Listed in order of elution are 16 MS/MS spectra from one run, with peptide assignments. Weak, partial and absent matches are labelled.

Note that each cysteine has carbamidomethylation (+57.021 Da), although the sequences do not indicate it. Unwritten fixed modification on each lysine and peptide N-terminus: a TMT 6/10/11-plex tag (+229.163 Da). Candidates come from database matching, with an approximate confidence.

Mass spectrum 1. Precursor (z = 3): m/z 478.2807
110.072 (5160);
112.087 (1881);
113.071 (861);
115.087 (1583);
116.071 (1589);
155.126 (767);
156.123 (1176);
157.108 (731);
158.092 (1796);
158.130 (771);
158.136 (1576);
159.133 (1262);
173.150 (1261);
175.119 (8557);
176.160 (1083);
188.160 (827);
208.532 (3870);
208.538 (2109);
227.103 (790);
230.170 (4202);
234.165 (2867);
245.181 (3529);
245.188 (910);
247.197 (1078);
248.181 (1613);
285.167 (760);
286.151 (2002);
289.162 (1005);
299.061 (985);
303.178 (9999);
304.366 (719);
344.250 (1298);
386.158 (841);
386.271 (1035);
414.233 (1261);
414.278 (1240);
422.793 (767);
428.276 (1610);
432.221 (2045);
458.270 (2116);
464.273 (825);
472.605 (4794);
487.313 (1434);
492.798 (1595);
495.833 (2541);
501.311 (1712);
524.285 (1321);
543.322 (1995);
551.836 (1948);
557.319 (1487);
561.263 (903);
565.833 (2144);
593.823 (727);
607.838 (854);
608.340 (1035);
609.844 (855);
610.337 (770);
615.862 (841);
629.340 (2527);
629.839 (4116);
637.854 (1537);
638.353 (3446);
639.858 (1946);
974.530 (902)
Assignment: RKEEEQR
Probability: 85%
Theoretical neutral mass: 1431.8200 Da; Error: +0.2 ppm; Organism: Homo sapiens
Ion assignments:
m/z 112.087: imm R-NH3
m/z 157.108: y1-H2O
m/z 158.092: y1-NH3
m/z 175.119: y1
m/z 230.170: whole tag
m/z 285.167: y2-H2O
m/z 286.151: y2-NH3
m/z 303.178: y2
m/z 386.271: b1
m/z 428.276: b3-NH3(2+)
m/z 432.221: y3
m/z 472.605: prec-NH3(3+)
m/z 492.798: b4-NH3(2+)
m/z 501.311: b4(2+)
m/z 524.285: y6(2+)
m/z 557.319: b5-NH3(2+)
m/z 561.263: y4
m/z 565.833: b5(2+)

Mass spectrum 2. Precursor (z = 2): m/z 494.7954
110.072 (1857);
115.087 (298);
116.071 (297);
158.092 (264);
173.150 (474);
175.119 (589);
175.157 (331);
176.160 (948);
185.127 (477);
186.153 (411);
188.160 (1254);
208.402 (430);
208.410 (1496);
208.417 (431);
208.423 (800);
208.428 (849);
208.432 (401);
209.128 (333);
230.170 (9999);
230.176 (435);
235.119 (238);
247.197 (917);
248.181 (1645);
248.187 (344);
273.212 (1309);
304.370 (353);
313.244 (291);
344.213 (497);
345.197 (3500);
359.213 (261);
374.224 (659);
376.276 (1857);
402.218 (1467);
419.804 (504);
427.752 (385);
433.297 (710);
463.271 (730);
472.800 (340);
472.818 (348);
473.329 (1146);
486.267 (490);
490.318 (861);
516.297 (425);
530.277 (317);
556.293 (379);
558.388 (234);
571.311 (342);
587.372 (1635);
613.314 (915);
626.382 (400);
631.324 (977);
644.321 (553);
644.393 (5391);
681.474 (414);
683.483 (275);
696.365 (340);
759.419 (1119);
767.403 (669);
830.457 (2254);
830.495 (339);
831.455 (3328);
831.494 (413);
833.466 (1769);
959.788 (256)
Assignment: unidentified

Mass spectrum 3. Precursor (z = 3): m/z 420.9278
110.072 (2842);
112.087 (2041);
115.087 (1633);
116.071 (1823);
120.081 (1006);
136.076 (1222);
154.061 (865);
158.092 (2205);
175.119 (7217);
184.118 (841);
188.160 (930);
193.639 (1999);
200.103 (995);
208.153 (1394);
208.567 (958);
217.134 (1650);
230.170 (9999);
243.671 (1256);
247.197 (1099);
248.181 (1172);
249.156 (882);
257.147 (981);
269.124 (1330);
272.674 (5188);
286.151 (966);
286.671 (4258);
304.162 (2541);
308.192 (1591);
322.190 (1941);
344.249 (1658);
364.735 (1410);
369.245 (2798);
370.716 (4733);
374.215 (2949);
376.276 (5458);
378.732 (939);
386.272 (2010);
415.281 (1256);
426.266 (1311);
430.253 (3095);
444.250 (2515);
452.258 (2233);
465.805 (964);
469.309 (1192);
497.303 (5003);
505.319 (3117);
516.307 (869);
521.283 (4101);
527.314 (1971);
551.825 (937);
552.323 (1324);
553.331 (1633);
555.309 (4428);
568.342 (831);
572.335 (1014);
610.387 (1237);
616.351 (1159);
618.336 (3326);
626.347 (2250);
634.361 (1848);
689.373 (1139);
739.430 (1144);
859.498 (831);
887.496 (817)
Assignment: DRAALEK
Probability: 40%
Ion assignments:
m/z 112.087: imm R-NH3
m/z 230.170: whole tag
m/z 286.671: b3(2+)
m/z 322.190: b4(2+)
m/z 376.276: y1
m/z 378.732: b5(2+)
m/z 505.319: y2
m/z 555.309: b3-NH3
m/z 572.335: b3
m/z 626.347: b4-NH3
m/z 739.430: b5-NH3
Probably mixed in: RGEAPFAQR, charge 3, m/z 420.91; its peaks: y1 175.119, y3 374.215, y4 521.283, y5 618.336, y6 689.373, b6 887.496

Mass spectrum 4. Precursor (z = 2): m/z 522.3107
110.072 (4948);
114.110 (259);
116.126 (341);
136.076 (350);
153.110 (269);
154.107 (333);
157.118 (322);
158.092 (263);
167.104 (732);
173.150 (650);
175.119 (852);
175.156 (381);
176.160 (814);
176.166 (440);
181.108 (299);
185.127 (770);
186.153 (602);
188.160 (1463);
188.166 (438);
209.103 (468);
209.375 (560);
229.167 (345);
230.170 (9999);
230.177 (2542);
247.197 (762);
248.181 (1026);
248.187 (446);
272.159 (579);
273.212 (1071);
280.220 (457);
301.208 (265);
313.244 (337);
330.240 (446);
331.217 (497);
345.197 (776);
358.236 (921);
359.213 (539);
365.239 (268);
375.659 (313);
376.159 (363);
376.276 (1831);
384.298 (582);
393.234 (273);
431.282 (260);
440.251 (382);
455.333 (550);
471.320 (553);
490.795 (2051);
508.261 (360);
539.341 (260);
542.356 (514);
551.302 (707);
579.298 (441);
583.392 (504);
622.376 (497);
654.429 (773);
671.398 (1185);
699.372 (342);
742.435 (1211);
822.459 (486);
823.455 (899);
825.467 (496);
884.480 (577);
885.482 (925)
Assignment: unassigned

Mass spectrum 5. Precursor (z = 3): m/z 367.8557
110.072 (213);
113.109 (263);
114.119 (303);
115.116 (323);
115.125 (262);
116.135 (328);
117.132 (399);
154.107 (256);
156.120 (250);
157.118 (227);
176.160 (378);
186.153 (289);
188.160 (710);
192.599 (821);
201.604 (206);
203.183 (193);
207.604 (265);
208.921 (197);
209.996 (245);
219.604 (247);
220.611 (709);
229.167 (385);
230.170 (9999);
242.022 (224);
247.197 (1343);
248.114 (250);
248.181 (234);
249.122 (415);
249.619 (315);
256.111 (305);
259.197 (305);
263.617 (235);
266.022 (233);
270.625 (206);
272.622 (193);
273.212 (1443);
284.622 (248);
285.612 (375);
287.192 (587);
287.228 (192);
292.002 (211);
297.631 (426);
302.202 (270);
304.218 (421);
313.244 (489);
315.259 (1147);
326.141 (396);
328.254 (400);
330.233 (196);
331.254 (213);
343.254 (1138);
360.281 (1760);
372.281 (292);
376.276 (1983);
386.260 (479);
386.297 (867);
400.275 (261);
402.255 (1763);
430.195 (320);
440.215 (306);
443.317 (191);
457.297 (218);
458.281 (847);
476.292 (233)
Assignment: unknown

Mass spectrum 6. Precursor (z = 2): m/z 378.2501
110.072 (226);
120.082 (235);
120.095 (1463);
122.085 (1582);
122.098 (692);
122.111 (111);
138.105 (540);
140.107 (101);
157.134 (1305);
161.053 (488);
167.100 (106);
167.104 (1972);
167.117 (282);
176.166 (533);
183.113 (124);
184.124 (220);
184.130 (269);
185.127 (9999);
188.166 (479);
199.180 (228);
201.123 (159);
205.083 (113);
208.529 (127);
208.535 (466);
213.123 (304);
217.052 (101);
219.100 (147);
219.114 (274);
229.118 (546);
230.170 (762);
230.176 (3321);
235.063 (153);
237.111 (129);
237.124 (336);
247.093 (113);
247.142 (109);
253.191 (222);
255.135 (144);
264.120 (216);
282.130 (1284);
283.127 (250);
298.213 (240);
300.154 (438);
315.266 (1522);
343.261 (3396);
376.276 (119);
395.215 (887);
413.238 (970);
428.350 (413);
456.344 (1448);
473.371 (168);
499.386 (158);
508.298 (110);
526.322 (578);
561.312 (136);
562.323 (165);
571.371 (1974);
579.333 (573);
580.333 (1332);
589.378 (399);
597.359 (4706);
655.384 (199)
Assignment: no reliable match

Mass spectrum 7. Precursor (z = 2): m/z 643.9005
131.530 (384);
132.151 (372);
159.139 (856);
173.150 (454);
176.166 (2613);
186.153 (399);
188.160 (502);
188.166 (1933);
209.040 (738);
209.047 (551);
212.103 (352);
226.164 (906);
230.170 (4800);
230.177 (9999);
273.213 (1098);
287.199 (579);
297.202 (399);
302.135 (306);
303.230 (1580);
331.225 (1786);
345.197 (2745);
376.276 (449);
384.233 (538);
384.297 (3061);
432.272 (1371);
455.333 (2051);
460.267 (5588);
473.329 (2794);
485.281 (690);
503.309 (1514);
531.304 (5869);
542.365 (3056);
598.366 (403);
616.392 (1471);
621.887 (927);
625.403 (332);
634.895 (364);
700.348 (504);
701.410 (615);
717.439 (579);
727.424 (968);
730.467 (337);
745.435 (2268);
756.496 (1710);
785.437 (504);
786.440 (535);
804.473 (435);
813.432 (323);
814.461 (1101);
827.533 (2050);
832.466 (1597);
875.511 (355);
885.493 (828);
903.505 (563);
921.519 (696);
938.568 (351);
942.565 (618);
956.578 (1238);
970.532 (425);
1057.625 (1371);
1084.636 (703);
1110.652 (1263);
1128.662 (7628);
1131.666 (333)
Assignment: unassigned

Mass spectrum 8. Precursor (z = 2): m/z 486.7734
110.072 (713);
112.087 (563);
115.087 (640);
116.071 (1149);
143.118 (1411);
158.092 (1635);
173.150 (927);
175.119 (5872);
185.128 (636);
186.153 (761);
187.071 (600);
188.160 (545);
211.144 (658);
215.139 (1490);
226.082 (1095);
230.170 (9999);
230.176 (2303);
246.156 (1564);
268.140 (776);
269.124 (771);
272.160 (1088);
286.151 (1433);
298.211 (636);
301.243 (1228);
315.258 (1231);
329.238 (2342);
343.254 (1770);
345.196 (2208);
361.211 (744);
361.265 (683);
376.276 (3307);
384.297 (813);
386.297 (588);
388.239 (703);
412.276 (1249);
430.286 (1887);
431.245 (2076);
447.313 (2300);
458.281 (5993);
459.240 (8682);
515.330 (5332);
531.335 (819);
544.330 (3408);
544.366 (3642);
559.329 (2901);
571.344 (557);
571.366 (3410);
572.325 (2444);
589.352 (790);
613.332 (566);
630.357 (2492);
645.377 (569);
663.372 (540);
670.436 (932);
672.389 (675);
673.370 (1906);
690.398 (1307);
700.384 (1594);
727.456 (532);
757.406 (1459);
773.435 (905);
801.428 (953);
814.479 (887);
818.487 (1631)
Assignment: unassigned

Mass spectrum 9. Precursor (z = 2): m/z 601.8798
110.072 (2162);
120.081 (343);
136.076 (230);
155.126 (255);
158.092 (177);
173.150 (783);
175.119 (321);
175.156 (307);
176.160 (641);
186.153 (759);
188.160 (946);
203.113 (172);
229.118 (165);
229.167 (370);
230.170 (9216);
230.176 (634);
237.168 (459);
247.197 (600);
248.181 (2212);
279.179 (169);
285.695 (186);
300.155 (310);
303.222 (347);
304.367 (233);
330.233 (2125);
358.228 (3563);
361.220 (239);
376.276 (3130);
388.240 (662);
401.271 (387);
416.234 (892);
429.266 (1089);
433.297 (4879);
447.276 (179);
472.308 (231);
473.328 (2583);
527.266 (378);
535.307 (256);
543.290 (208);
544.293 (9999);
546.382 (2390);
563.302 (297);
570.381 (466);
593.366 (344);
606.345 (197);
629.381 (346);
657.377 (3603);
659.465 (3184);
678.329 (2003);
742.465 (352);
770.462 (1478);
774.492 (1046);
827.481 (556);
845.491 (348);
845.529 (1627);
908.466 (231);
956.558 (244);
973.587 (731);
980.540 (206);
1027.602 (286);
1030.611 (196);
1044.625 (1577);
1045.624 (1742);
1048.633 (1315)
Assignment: QADIIGK
Probability: 85%
Theoretical neutral mass: 1201.7436 Da; Error: +1.2 ppm
Ion assignments:
m/z 229.118: int. DI
m/z 230.170: whole tag
m/z 300.155: int. ADI
m/z 330.233: y4(2+)
m/z 358.228: b1
m/z 376.276: y1
m/z 401.271: a2
m/z 429.266: b2
m/z 433.297: y2
m/z 527.266: b3-NH3
m/z 544.293: b3
m/z 546.382: y3
m/z 593.366: prec-NH3(2+)
m/z 629.381: a4
m/z 657.377: b4
m/z 659.465: y4
m/z 742.465: a5
m/z 770.462: b5
m/z 774.492: y5
m/z 827.481: b6
m/z 845.529: y6

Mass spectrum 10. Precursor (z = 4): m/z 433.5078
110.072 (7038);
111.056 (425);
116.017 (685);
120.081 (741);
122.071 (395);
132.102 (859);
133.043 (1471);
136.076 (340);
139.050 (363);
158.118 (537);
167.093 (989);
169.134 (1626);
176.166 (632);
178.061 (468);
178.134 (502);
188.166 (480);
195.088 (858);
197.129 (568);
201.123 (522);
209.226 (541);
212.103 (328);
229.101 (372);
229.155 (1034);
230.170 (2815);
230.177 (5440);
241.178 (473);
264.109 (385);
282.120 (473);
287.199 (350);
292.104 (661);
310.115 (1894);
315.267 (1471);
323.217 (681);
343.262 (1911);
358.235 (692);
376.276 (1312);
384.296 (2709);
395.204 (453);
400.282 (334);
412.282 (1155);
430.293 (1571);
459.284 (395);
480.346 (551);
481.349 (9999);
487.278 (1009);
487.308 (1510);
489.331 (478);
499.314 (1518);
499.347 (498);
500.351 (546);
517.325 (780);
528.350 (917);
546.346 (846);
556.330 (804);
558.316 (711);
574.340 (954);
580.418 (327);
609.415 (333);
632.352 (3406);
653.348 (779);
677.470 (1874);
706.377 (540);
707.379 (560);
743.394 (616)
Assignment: not identified

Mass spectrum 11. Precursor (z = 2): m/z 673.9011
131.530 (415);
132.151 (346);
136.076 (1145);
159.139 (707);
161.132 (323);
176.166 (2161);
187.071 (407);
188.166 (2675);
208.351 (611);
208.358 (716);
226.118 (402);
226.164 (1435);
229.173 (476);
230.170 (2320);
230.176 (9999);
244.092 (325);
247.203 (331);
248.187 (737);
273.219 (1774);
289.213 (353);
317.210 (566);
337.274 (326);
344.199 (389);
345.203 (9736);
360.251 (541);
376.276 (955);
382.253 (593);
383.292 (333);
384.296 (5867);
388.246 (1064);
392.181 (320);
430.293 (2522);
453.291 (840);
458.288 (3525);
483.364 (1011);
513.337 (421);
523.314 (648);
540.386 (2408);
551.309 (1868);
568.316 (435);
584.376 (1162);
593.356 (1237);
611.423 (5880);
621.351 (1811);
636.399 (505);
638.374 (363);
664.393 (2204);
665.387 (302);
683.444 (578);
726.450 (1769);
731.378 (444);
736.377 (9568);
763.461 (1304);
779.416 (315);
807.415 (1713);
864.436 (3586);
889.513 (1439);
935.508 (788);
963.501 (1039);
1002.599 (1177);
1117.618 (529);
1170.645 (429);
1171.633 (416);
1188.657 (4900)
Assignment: DLYGRHK
Probability: 55%
Ion assignments:
m/z 136.076: imm Y
m/z 230.170: whole tag
m/z 345.203: b1
m/z 376.276: y1
m/z 430.293: a2
m/z 458.288: b2
m/z 513.337: y2
m/z 593.356: a3
m/z 621.351: b3
m/z 665.387: prec-NH3(2+)
m/z 726.450: y4
m/z 889.513: y5
m/z 1002.599: y6

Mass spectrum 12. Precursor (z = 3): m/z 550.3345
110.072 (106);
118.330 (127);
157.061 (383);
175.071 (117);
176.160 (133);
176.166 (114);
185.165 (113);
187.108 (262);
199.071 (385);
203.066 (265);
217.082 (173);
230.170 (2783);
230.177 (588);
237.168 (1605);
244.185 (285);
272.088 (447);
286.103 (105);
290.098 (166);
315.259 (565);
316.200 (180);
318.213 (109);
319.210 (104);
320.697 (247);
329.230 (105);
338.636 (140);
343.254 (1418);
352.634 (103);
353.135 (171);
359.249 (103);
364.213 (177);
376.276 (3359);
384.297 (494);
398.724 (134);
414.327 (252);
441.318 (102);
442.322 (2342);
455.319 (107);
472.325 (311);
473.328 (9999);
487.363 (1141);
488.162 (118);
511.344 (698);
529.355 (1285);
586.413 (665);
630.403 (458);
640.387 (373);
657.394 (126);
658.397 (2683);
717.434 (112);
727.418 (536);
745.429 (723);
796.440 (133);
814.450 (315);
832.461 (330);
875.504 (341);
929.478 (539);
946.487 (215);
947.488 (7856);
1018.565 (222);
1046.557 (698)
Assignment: no peptide assigned

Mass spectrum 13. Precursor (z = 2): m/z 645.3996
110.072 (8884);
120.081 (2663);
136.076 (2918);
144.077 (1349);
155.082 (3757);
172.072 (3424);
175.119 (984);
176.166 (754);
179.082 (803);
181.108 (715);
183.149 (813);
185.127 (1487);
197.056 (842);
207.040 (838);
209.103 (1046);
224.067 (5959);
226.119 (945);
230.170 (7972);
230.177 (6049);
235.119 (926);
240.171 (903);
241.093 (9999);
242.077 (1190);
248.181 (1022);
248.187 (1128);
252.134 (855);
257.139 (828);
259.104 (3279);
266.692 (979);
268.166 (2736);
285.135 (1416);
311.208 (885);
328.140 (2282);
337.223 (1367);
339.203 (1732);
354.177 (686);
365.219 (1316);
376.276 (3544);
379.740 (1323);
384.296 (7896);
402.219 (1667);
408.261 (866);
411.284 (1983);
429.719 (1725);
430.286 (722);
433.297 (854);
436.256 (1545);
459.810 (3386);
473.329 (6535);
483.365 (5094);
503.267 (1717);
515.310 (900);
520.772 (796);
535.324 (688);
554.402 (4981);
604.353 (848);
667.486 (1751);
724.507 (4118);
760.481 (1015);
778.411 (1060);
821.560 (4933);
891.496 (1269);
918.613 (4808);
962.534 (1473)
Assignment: no reliable match

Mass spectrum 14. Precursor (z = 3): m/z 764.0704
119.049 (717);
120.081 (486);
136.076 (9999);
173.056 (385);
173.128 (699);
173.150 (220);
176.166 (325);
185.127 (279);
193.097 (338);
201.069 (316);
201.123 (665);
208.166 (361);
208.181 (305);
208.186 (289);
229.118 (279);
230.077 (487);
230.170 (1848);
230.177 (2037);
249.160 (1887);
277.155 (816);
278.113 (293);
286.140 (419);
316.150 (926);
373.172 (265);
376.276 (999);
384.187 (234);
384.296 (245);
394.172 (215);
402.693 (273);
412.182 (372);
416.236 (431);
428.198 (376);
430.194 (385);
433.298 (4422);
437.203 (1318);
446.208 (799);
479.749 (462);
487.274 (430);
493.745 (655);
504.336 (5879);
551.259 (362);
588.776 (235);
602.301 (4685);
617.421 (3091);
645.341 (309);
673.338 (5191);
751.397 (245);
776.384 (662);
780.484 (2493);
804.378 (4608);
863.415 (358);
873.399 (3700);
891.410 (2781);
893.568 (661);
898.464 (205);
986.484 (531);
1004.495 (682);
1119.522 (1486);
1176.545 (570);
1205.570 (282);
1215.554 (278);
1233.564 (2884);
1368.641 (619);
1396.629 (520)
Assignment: unknown
Seems to contain ions of: GEADAMSLDGGYLYIAGK, charge 3, m/z 763.74; its peaks: y1 376.276, b2 416.236, y2 433.298, b3 487.274, y3 504.336, b4 602.301, y4 617.421, b5 673.338, y5 780.484, b6 804.378, b7 891.410, y6 893.568, b8 1004.495, b9 1119.522, b10 1176.545, b11 1233.564, b12 1396.629

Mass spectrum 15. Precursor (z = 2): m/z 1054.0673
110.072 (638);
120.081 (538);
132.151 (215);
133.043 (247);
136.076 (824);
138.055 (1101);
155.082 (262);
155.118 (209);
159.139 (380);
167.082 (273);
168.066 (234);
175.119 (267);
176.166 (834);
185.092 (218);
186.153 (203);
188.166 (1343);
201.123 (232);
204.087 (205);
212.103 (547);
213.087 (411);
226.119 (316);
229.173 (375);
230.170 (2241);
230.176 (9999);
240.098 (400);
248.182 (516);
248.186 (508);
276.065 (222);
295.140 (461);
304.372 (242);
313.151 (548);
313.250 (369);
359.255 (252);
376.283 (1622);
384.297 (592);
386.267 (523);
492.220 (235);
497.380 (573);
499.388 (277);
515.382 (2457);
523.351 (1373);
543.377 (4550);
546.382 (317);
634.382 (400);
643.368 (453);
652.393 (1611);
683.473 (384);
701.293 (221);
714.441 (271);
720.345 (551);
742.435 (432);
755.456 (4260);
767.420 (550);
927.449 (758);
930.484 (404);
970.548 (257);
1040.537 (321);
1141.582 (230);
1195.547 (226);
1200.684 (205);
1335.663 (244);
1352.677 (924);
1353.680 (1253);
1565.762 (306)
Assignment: unknown

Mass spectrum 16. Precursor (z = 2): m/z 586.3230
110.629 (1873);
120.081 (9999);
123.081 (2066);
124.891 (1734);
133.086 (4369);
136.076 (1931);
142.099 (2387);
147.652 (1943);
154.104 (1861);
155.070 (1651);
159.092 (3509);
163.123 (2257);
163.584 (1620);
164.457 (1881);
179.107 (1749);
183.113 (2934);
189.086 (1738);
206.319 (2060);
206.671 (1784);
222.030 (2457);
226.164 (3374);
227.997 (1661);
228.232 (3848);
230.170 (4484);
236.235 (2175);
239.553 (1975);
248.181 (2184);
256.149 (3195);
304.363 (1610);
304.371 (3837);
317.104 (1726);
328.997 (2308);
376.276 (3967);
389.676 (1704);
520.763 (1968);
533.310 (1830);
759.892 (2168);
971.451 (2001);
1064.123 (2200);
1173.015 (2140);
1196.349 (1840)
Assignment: unidentified

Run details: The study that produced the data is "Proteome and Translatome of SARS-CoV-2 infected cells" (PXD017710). The sample was prepared from Homo sapiens. Conditions of this sample: run type: fraction series; material: cells; fraction: 4. Proteins were digested with trypsin. Fragment spectra were generated by HCD and measured on Q Exactive HF.